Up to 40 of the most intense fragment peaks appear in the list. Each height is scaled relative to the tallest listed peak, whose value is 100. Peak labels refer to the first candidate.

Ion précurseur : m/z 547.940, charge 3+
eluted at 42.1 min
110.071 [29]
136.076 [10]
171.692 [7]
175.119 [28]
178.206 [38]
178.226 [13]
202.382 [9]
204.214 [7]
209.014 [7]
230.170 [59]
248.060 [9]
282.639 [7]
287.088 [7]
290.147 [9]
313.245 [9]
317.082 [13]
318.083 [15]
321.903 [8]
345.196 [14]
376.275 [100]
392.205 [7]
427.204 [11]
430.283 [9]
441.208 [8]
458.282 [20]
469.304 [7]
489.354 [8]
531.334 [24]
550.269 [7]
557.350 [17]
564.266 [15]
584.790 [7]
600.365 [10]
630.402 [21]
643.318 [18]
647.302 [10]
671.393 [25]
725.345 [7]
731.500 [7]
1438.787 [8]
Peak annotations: 175.119 is y1 +R | 290.147 is y2 +D | 427.204 is y3 +H | 564.266 is y4 +H | 282.639 is y4^2 | 345.196 is b1 +[+229.1629]-D | 458.282 is b2 +I | 557.350 is b3 +V | 671.393 is b4 +N | 647.302 is y5-CH4SO | 725.345 is b10-H2O^2 | 430.283 is a2 | 110.071 is immonium H | 230.170 is whole tag
First choice: [+229.1629]-DIVNM[+15.9949]LM[+15.9949]HHDR 0.99
Modified residues: a TMT 6/10/11-plex tag on the N-terminus, oxidation on M5 and oxidation on M7; Chemical formula: C65[13C]4H113N20[15N]O21S2; Theoretical neutral mass: 1640.7966 Da; Share of listed intensity explained: 40%; Backbone bonds with an ion: 8 of 10; Precursor neutral mass: 1640.798 Da; Order taken from the database: M5-M7

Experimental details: In terms of species, the sample is from Mus musculus. Sample conditions: run type: fraction series; material: tibialis anterior muscle. Proteins were subjected to digestion with trypsin. Spectra from LTQ Orbitrap Elite, fragmentation method HCD.